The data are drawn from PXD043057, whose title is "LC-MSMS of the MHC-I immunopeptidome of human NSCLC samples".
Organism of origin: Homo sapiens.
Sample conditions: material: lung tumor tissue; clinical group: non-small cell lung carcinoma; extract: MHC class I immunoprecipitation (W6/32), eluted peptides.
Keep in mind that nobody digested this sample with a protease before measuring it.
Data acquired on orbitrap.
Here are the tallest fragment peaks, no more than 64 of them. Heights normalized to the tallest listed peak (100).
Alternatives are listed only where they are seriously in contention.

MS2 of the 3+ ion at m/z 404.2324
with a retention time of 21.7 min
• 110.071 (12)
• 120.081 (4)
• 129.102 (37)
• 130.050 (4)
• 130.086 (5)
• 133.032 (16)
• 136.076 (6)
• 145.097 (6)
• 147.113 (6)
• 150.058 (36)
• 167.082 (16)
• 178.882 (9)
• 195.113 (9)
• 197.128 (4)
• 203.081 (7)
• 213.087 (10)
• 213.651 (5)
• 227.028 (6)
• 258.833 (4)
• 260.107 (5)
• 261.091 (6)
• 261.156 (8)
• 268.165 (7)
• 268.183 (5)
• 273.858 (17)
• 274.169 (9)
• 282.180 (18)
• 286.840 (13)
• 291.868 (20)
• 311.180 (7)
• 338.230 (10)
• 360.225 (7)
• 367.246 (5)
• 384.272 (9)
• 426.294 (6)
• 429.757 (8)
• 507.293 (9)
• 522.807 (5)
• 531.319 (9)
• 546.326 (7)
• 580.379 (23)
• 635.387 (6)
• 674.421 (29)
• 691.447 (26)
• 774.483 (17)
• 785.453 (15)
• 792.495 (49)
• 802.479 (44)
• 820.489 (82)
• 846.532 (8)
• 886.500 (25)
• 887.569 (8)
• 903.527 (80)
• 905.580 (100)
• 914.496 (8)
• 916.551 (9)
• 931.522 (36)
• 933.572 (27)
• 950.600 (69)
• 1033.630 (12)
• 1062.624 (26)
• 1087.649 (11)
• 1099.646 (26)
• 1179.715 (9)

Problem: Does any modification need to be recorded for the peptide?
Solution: Negative.

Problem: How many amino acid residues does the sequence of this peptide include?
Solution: Length: 9 residues.

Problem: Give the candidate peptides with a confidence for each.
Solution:
#1 RLRHKELQM (confident, 99%)

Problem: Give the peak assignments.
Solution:
  150.058 y1 +M
  426.294 b3 +RLR
  213.651 b3++
  282.180 b4++ +H
  691.447 b5 +K
  820.489 b6 +E
  933.572 b7 +L
  531.319 b8++ +Q
  260.107 y2-H2O
  261.091 y2-NH3
  546.326 b4-NH3
  674.421 b5-NH3
  802.479 b6-H2O
  916.551 b7-NH3
  522.807 b8-NH3++
  792.495 a6
  905.580 a7
  110.071 imm(H)

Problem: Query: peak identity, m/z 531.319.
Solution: m/z 531.319, ion b8++, the first 8 residues (RLRHKELQ), charge 2+.

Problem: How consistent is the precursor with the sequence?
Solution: With a calculated m/z of 404.2328, the error comes to -0.9 ppm.